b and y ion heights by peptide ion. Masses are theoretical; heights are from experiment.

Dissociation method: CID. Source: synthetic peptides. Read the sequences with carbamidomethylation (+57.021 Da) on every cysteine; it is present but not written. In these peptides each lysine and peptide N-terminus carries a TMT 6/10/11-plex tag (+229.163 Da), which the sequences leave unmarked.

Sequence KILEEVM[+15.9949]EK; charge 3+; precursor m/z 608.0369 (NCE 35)
350.760 14 = b2^2
376.276 29 = y1
407.302 29 = b3^2
471.823 57 = b4^2
505.318 29 = y2
536.344 100 = b5^2
652.354 14 = y3

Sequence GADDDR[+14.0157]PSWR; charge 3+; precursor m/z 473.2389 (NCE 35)
175.119 1 = y1
358.229 30 = b2
415.717 100 = y6^2
437.217 2 = b6^2
529.259 1 = b8^2
545.283 5 = y4
588.283 42 = b4
622.299 3 = b9^2
703.310 4 = b5

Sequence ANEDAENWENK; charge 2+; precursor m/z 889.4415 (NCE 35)
301.207 7 = b1
376.276 16 = y1
415.250 7 = b2
490.319 23 = y2
524.767 3 = y6^2
544.293 15 = b3
560.285 8 = y7^2
617.799 1 = y8^2
619.361 15 = y3
659.320 100 = b4
730.357 13 = b5
739.341 17 = y10^2
805.441 23 = y4
859.399 32 = b6
919.484 24 = y5
973.442 18 = b7
1048.526 10 = y6
1119.563 68 = y7
1159.522 11 = b8
1234.590 17 = y8
1288.564 19 = b9
1363.633 3 = y9
1402.607 11 = b10
1477.676 11 = y10

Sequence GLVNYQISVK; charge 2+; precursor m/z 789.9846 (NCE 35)
287.192 22 = b1
376.276 70 = y1
400.276 50 = b2
475.344 28 = y2
499.344 47 = b3
562.376 100 = y3
613.387 58 = b4
675.460 52 = y4
803.519 29 = y5
904.509 81 = b6
966.582 41 = y6
1017.593 64 = b7
1080.625 78 = y7
1104.625 33 = b8
1179.693 37 = y8
1203.693 24 = b9
1292.778 8 = y9

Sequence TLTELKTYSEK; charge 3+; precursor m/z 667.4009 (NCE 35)
331.218 29 = b1
376.276 78 = y1
378.210 2 = y4^2
428.734 3 = y5^2
444.302 25 = b2
505.318 24 = y2
545.350 24 = b3
572.871 70 = b6^2
592.350 64 = y3
607.363 45 = y6^2
623.395 32 = b7^2
674.392 41 = b4
704.926 29 = b8^2
728.427 30 = y8^2
748.442 34 = b9^2
755.414 50 = y4
778.950 85 = y9^2
787.476 21 = b5
812.964 59 = b10^2
835.492 100 = y10^2
856.461 61 = y5
1144.734 3 = b6
1213.719 4 = y6
1245.782 1 = b7
1326.803 2 = y7
1408.845 1 = b8
1495.877 1 = b9
1669.978 3 = y10

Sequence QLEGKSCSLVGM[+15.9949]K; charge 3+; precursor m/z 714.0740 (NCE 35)
580.333 67 = y3
600.355 33 = b3
731.410 67 = b9^2
770.933 67 = y10^2
780.945 100 = b10^2

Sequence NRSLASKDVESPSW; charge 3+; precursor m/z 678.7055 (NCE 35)
205.097 2 = y1
250.661 2 = b2^2
292.129 8 = y2
294.177 1 = b3^2
344.213 1 = b1
350.719 1 = b4^2
386.237 2 = b5^2
389.182 19 = y3
476.214 11 = y4
500.314 2 = b2
587.346 5 = b3
588.809 5 = y8^2
605.257 16 = y5
608.382 5 = b7^2
632.325 5 = y9^2
665.896 100 = b8^2
667.843 3 = y10^2
700.430 2 = b4
704.325 7 = y6
715.430 14 = b9^2
724.385 1 = y11^2
771.467 16 = b5
779.951 66 = b10^2
823.467 35 = b11^2
845.952 3 = y13^2
858.500 1 = b6
915.510 26 = b13^2
1176.610 1 = y8

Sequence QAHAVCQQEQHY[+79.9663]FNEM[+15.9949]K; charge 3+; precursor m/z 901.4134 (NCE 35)
262.159 2 = y2^2
283.666 1 = b3^2
319.185 4 = b4^2
358.229 39 = b1
376.276 49 = y1
429.266 29 = b2
448.734 9 = b6^2
457.236 7 = y5^2
512.763 22 = b7^2
523.311 31 = y2
566.325 56 = b3
576.793 20 = b8^2
578.751 16 = y6^2
637.362 60 = b4
641.314 58 = b9^2
647.280 42 = y7^2
652.354 30 = y3
705.343 68 = b10^2
711.310 9 = y8^2
736.430 100 = b5
766.397 67 = y4
773.873 82 = b11^2
775.831 38 = y9^2
839.860 63 = y10^2
903.890 2 = y11^2
913.465 55 = y5
968.922 68 = b13^2
983.905 35 = y12^2
1024.520 46 = b7
1025.943 48 = b14^2
1033.439 29 = y13^2
1068.958 16 = y14^2
1090.465 68 = b15^2
1137.487 30 = y15^2
1152.578 51 = b8
1156.495 61 = y6
1163.982 33 = b16^2
1173.006 45 = y16^2
1281.621 52 = b9
1293.554 21 = y7
1409.679 47 = b10
1421.612 3 = y8
1546.738 3 = b11
1550.655 3 = y9
1789.768 2 = b12

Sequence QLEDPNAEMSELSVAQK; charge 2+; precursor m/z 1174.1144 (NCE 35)
358.229 5 = b1
376.276 4 = y1
471.313 6 = b2
504.334 5 = y2
575.371 13 = y3
600.355 13 = b3
674.440 4 = y4
715.382 92 = b4
761.472 10 = y5
874.556 7 = y6
926.478 4 = b6
997.515 5 = b7
1003.599 3 = y7
1090.631 8 = y8
1126.558 10 = b8
1221.671 11 = y9
1257.598 6 = b9
1344.630 2 = b10
1350.714 5 = y10
1421.751 4 = y11
1473.673 6 = b11
1535.794 2 = y12
1586.757 6 = b12
1632.846 100 = y13
1673.789 4 = b13
1747.873 10 = y14
1772.857 4 = b14
1843.895 3 = b15
1876.916 2 = y15
1971.953 3 = b16
1990.000 2 = y16

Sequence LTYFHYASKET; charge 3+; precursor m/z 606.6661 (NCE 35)
444.302 2 = b2
446.250 100 = b5^2
464.253 3 = y6^2
527.782 53 = b6^2
532.782 7 = y7^2
563.300 42 = b7^2
693.398 40 = y4
738.372 2 = y10^2
754.434 62 = b4
764.435 55 = y5
891.493 13 = b5
927.498 32 = y6

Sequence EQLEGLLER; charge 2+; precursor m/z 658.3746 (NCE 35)
304.162 6 = y2
358.701 2 = y6^2
359.213 22 = b1
417.246 4 = y3
479.272 2 = y8^2
487.271 28 = b2
530.330 6 = y4
587.351 100 = y5
600.355 25 = b3
716.394 14 = y6
729.398 81 = b4
786.419 37 = b5
829.478 19 = y7
899.504 61 = b6
957.536 36 = y8
1012.588 37 = b7
1141.630 72 = b8